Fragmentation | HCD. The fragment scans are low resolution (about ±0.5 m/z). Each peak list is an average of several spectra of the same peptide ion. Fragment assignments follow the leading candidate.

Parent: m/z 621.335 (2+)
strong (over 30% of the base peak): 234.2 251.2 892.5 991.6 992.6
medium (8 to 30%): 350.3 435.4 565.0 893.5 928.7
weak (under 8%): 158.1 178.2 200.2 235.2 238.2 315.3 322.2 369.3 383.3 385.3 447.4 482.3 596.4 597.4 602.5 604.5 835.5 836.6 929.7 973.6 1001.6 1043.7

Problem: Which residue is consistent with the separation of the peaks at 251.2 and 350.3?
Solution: The distance between the peaks is 99.1, which fits the residue mass of valine (V), 99.1.

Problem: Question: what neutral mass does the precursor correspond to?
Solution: 1240.655 Da, from (m/z − 1.00728) × 2.

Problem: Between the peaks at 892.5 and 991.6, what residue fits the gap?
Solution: Subtraction gives 99.1, which matches the residue mass of valine (V) (99.1).

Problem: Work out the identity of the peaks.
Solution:
435.4: y3
835.5: y7
892.5: y8
991.6: y9
565.0: y10^2
251.2: b2
350.3: b3
973.6: y9-H2O
322.2: a3
836.6: y7 iso1
893.5: y8 iso1
992.6: y9 iso1

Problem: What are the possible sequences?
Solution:
- LHVGDAVDFLR (0.99)

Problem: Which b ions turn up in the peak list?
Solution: b2 and b3.

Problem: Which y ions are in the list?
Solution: y3, y7, y8, y9 and y10.